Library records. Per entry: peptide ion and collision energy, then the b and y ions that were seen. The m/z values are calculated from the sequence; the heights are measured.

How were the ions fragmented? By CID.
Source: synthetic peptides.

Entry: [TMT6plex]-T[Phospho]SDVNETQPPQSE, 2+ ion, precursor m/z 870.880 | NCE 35
1) Peak: 1184.503 / 91 [b8]
2) Peak: 1056.445 / 3 [b7]
3) Peak: 1029.448 / 3 [y9]
4) Peak: 955.397 / 2 [b6]
5) Peak: 826.355 / 5 [b5]
6) Peak: 786.363 / 2 [y7]
7) Peak: 712.312 / 6 [b4]
8) Peak: 685.315 / 5 [y6]
9) Peak: 557.257 / 100 [y5]
10) Peak: 460.204 / 4 [y4]

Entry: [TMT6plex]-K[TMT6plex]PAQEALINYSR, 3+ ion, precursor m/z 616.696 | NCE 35
1) Peak: 1261.654 / 39 [y11]
2) Peak: 1196.740 / 1 [b7]
3) Peak: 1164.601 / 3 [y10]
4) Peak: 1093.564 / 5 [y9]
5) Peak: 1083.656 / 1 [b6]
6) Peak: 1012.619 / 3 [b5]
7) Peak: 965.505 / 20 [y8]
8) Peak: 883.577 / 1 [b4]
9) Peak: 837.485 / 42 [b11++]
10) Peak: 836.462 / 43 [y7]
11) Peak: 793.969 / 19 [b10++]
12) Peak: 765.425 / 22 [y6]
13) Peak: 755.518 / 3 [b3]
14) Peak: 712.437 / 64 [b9++]
15) Peak: 655.416 / 45 [b8++]
16) Peak: 652.341 / 27 [y5]
17) Peak: 631.330 / 9 [y11++]
18) Peak: 598.874 / 84 [b7++]
19) Peak: 587.428 / 54 [b1]
20) Peak: 582.804 / 3 [y10++]
21) Peak: 547.285 / 4 [y9++]
22) Peak: 542.332 / 88 [b6++]
23) Peak: 539.257 / 27 [y4]
24) Peak: 506.813 / 100 [b5++]
25) Peak: 483.256 / 1 [y8++]
26) Peak: 442.292 / 39 [b4++]
27) Peak: 425.214 / 7 [y3]
28) Peak: 378.263 / 16 [b3++]
29) Peak: 294.218 / 36 [b1++]
30) Peak: 262.151 / 3 [y2]
31) Peak: 175.119 / 3 [y1]

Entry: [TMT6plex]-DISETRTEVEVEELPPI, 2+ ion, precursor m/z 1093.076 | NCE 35
1) Peak: 1859.944 / 50 [b14]
2) Peak: 1840.954 / 3 [y16]
3) Peak: 1746.859 / 7 [b13]
4) Peak: 1727.870 / 3 [y15]
5) Peak: 1617.817 / 2 [b12]
6) Peak: 1511.795 / 2 [y13]
7) Peak: 1488.774 / 5 [b11]
8) Peak: 1389.706 / 4 [b10]
9) Peak: 1260.663 / 4 [b9]
10) Peak: 1161.595 / 3 [b8]
11) Peak: 1032.552 / 1 [b7]
12) Peak: 1027.528 / 39 [b16++]
13) Peak: 1024.556 / 1 [y9]
14) Peak: 979.002 / 28 [b15++]
15) Peak: 931.505 / 3 [b6]
16) Peak: 930.475 / 100 [b14++]
17) Peak: 920.981 / 1 [y16++]
18) Peak: 873.933 / 88 [b13++]
19) Peak: 809.412 / 15 [b12++]
20) Peak: 796.445 / 1 [y7]
21) Peak: 744.891 / 4 [b11++]
22) Peak: 705.877 / 9 [y12++]
23) Peak: 695.357 / 5 [b10++]
24) Peak: 674.356 / 4 [b4]
25) Peak: 630.835 / 1 [b9++]
26) Peak: 458.281 / 7 [b2]
27) Peak: 345.197 / 8 [b1]
28) Peak: 326.207 / 12 [y3]

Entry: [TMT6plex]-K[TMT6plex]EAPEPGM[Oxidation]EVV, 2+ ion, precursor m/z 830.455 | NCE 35
1) Peak: 1314.713 / 1 [b8]
2) Peak: 1167.677 / 3 [b7]
3) Peak: 1013.603 / 100 [b5]
4) Peak: 944.439 / 6 [y9]
5) Peak: 884.561 / 2 [b4]
6) Peak: 873.402 / 8 [y8]
7) Peak: 787.508 / 27 [b3]
8) Peak: 771.916 / 90 [b10++]
9) Peak: 722.381 / 46 [b9++]
10) Peak: 716.471 / 21 [b2]
11) Peak: 657.860 / 16 [b8++]
12) Peak: 647.307 / 32 [y6]
13) Peak: 587.428 / 7 [b1]
14) Peak: 584.342 / 16 [b7++]
15) Peak: 555.832 / 4 [b6++]
16) Peak: 507.305 / 20 [b5++]
17) Peak: 493.233 / 3 [y4]

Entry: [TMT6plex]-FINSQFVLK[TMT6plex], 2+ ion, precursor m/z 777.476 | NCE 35
1) Peak: 1178.677 / 71 [b8]
2) Peak: 1177.714 / 55 [y8]
3) Peak: 1065.593 / 100 [b7]
4) Peak: 1064.630 / 76 [y7]
5) Peak: 966.525 / 57 [b6]
6) Peak: 950.587 / 44 [y6]
7) Peak: 863.555 / 21 [y5]
8) Peak: 819.456 / 50 [b5]
9) Peak: 735.497 / 48 [y4]
10) Peak: 691.398 / 20 [b4]
11) Peak: 604.366 / 39 [b3]
12) Peak: 588.428 / 39 [y3]
13) Peak: 490.323 / 49 [b2]
14) Peak: 489.360 / 66 [y2]
15) Peak: 377.239 / 69 [b1]
16) Peak: 376.276 / 61 [y1]

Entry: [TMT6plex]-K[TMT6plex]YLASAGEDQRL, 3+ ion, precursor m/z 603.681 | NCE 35
1) Peak: 946.459 / 4 [y9]
2) Peak: 875.422 / 3 [y8]
3) Peak: 863.576 / 1 [b3]
4) Peak: 788.390 / 2 [y7]
5) Peak: 761.419 / 3 [b10++]
6) Peak: 717.353 / 3 [y6]
7) Peak: 697.390 / 100 [b9++]
8) Peak: 639.877 / 12 [b8++]
9) Peak: 587.428 / 1 [b1]
10) Peak: 575.355 / 3 [b7++]
11) Peak: 546.845 / 6 [b6++]
12) Peak: 531.289 / 2 [y4]
13) Peak: 511.326 / 6 [b5++]
14) Peak: 467.810 / 7 [b4++]
15) Peak: 432.291 / 12 [b3++]
16) Peak: 416.262 / 52 [y3]
17) Peak: 375.749 / 5 [b2++]
18) Peak: 294.218 / 2 [b1++]

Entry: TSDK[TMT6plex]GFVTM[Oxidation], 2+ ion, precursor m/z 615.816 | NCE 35
1) Peak: 1065.578 / 21 [b8]
2) Peak: 1042.544 / 1 [y7]
3) Peak: 964.530 / 100 [b7]
4) Peak: 927.517 / 2 [y6]
5) Peak: 865.462 / 34 [b6]
6) Peak: 718.393 / 6 [b5]
7) Peak: 661.372 / 14 [b4]
8) Peak: 570.259 / 6 [y5]
9) Peak: 565.292 / 4 [y8++]
10) Peak: 533.293 / 19 [b8++]
11) Peak: 521.776 / 9 [y7++]
12) Peak: 513.238 / 5 [y4]
13) Peak: 482.769 / 8 [b7++]
14) Peak: 464.262 / 6 [y6++]
15) Peak: 433.234 / 2 [b6++]
16) Peak: 366.169 / 11 [y3]
17) Peak: 304.114 / 1 [b3]
18) Peak: 267.101 / 46 [y2]

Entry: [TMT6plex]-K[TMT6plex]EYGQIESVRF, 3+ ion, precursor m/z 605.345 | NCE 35
1) Peak: 1098.558 / 19 [y9]
2) Peak: 936.555 / 12 [b4]
3) Peak: 935.495 / 19 [y8]
4) Peak: 750.414 / 19 [y6]
5) Peak: 746.924 / 25 [b9++]
6) Peak: 697.390 / 44 [b8++]
7) Peak: 653.874 / 81 [b7++]
8) Peak: 637.330 / 19 [y5]
9) Peak: 589.353 / 56 [b6++]
10) Peak: 587.428 / 6 [b1]
11) Peak: 532.811 / 100 [b5++]
12) Peak: 508.288 / 44 [y4]
13) Peak: 468.781 / 19 [b4++]
14) Peak: 440.271 / 25 [b3++]
15) Peak: 358.739 / 56 [b2++]
16) Peak: 294.218 / 12 [b1++]